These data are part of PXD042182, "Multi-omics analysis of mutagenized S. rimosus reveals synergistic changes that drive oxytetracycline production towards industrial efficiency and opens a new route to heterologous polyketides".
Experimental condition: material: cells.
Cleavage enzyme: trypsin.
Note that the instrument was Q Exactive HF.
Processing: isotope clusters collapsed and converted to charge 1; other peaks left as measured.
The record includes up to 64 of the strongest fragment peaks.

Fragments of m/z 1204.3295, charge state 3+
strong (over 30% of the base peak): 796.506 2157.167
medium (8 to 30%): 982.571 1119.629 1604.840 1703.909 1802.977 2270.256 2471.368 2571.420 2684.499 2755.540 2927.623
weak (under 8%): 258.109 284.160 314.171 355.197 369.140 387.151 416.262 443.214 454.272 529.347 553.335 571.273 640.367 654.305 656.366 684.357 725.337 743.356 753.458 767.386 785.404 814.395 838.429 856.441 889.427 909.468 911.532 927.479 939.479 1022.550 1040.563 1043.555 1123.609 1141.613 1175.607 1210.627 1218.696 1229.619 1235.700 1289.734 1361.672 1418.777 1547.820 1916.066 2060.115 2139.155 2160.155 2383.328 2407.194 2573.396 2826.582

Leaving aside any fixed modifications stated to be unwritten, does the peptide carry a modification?
No, nothing to report.

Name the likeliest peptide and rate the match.
  LAEEQLTAALTSLLPGSLVVGEEAVHADPAVLGALR: 99%

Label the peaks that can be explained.
y4 at 416.26; y5 at 529.35; y8 at 796.51; y9 at 911.53; y10 at 982.57; y11 at 1119.63; y12 at 1218.70; y13 at 1289.73; y14 at 1418.78; y15 at 1547.82; y16 at 1604.84; y17 at 1703.91; y18 at 1802.98; y19 at 1916.07; y21 at 2060.12; y22 at 2157.17; y23 at 2270.26; y24 at 2383.33; y26 at 2571.42; y27 at 2684.50; y28 at 2755.54; y29 at 2826.58; y30 at 2927.62; b3 at 314.17; b4 at 443.21; b5 at 571.27; b6 at 684.36; b7 at 785.40; b8 at 856.44; b9 at 927.48; b10 at 1040.56; b11 at 1141.61; y22-H2O at 2139.16; b8-H2O at 838.43; b9-H2O at 909.47; b10-H2O at 1022.55; b11-H2O at 1123.61; b12-H2O at 1210.63; a6 at 656.37; internal-EQ at 258.11; internal-LPGS at 355.20; internal-EEQ-H2O at 369.14; internal-EEQ at 387.15; internal-PGSLVV at 553.34

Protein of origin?
inositol-phosphate phosphatase (suhB1, A0ABY3YVV2), residues 76 to 111.

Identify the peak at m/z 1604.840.
At m/z 1604.840: y16, corresponding to the last 16 residues (GEEAVHADPAVLGALR), charge 1+.

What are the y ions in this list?
y4, y5, y8, y9, y10, y11, y12, y13, y14, y15, y16, y17, y18, y19, y21, y22, y23, y24, y26, y27, y28, y29 and y30.

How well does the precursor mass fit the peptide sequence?
The calculated m/z comes out at 1204.3279, for an error of +1.4 ppm.